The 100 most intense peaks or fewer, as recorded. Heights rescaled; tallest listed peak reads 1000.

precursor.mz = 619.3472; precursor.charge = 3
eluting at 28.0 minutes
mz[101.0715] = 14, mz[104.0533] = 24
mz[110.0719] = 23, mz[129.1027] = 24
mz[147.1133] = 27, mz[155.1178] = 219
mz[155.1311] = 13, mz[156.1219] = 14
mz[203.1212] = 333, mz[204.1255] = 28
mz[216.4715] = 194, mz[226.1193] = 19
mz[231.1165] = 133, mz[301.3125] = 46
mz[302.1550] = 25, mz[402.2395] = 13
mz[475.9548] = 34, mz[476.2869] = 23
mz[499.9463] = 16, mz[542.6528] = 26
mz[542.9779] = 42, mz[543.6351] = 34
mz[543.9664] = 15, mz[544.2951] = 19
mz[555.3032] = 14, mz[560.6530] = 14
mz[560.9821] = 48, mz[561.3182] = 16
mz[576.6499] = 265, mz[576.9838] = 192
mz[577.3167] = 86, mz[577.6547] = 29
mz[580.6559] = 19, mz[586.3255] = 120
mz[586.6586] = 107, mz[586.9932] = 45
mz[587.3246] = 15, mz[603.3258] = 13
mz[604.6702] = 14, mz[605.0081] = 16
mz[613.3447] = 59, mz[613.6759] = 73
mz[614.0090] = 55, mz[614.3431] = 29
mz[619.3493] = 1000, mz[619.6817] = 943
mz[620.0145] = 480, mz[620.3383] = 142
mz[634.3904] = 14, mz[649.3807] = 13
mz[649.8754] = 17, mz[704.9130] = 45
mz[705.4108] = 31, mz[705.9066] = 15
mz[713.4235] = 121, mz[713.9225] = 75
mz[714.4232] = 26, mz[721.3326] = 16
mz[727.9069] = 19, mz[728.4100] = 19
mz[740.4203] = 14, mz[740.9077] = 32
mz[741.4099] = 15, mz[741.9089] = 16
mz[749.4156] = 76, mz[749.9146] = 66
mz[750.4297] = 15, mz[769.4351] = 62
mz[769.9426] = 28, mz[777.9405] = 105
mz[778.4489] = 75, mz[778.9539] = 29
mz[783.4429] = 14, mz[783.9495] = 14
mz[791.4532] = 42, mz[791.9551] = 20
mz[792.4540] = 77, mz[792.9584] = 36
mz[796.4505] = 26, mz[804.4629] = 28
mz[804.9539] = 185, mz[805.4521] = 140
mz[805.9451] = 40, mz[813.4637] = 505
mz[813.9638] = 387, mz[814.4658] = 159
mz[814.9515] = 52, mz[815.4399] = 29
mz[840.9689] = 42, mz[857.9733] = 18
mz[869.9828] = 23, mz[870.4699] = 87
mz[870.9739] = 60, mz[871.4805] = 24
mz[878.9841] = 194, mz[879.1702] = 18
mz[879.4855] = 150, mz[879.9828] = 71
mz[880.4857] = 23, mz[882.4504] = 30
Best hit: VMAEGTAVLRRNRPGTK
Probability: 99%
Other contenders: none
Modified residues: none; Calculated mass: 1855.0210 Da; Intensity explained: 69%; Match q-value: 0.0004; Source protein: MOB-like protein phocein (Mob4, Q6PEB6)
Matched peaks:
104.05	imm(M)
129.10	y1-18
147.11	y1
203.12	a2
204.13	a2 isotope
231.12	b2
302.16	b3
402.24	y4
586.33	y16^3
586.66	y16^3 isotope
586.99	y16^3 2nd isotope
587.32	y16^3 3rd isotope
613.34	p-18^3
613.68	p-17^3
614.01	p-17^3 isotope
614.34	p-17^3 2nd isotope
619.35	p^3
619.68	p^3 isotope
620.01	p^3 2nd isotope
634.39	y11^2
704.91	y13-17^2
705.41	y13-17^2 isotope
705.91	y13-17^2 2nd isotope
713.42	y13^2
713.92	y13^2 isotope
714.42	y13^2 2nd isotope
727.91	b13^2
728.41	b13^2 isotope
769.44	y14-17^2
769.94	y14-17^2 isotope
777.94	y14^2
778.45	y14^2 isotope
778.95	y14^2 2nd isotope
804.46	y15-18^2
813.46	y15^2
813.96	y15^2 isotope
814.47	y15^2 2nd isotope
869.98	y16-18^2
870.47	y16-17^2
870.97	y16-17^2 isotope
871.48	y16-17^2 2nd isotope
878.98	y16^2
879.49	y16^2 isotope
879.98	y16^2 2nd isotope
880.49	y16^2 3rd isotope

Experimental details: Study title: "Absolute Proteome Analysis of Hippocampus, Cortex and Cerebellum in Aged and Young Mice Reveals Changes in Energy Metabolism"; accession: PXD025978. The material is from Mus musculus. Experimental condition: strain: C57BL/10J; extract: SDS lysate, MED FASP LysC and trypsin digest. Proteins were digested with trypsin. For these measurements the instrument was Q Exactive HF and fragmentation was done by HCD.